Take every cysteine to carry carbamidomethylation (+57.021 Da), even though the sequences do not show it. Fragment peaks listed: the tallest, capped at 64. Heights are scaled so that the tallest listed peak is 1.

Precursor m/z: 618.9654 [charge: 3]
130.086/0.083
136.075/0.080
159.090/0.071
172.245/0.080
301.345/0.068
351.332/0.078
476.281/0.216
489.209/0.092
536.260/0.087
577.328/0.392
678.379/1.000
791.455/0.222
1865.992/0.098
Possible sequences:
1) NTYQNAEDQLTTSITR (probable, 90%)
Error: -0.6 ppm | Intensity explained: 78% | Backbone bonds with an ion: 4 of 15 | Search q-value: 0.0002 | Source protein: Beta-glucuronidase (Fjoh_4198, A5FC62) | Position in protein: 393-408
What each peak is: y6+ (678.379), y5+ (577.328), y7+ (791.455), y4+ (476.281), b4-H2O+ (489.209), Y immonium (136.075)

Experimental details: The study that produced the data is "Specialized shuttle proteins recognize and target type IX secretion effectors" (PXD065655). In terms of species, the sample is from Flavobacterium johnsoniae. Experimental condition: strain: CJ1827 (streptomycin-resistant derivative of ATCC 17061); material: cell lysate; medium: Casitone Yeast Extract (CYE); extract: anti-GFP co-immunoprecipitation after DSSO cross-linking. Proteolysis was carried out with trypsin. Spectrometer: Q Exactive Plus. Fragment peaks have been charge-reduced to 1+ wherever their charge could be determined.